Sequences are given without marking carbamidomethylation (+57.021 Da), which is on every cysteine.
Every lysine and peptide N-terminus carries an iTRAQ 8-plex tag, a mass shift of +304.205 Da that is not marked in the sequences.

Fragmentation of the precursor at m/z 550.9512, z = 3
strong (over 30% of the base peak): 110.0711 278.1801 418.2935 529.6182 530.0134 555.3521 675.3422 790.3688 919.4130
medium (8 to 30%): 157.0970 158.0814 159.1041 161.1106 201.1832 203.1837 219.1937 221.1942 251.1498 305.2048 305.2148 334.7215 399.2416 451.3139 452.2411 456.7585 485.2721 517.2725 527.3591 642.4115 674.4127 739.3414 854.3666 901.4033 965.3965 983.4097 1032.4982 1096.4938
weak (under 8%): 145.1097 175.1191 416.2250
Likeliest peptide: LHLEDGTTM[Oxidation]TGR, 99%
Theoretical neutral mass: 1649.8350 Da; Precursor error: -1.9 ppm; Explained intensity: 75%; Cleavages seen: 7 of 11
Ions assigned: {"110.0711": "Imm-H", "175.1191": "y1+", "251.1498": "internal HL", "278.1801": "b2++", "305.2148": "intact tag", "334.7215": "b3++", "399.2416": "b4++", "416.2250": "y4-CH4SO+", "418.2935": "b1+", "456.7585": "b5++", "485.2721": "b6++", "517.2725": "y5-CH4SO+", "527.3591": "a2+", "529.6182": "precursor-CH4SO+++", "555.3521": "b2+", "675.3422": "y7-CH4SO+", "739.3414": "y7+", "790.3688": "y8-CH4SO+", "854.3666": "y8+", "919.4130": "y9-CH4SO+", "965.3965": "y9-H2O+", "983.4097": "y9+", "1032.4982": "y10-CH4SO+", "1096.4938": "y10+"}

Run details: Species sampled: Phaeodactylum tricornutum. Recorded for this sample: material: cells; fraction: fraction 2. Data acquired on LTQ Orbitrap Velos.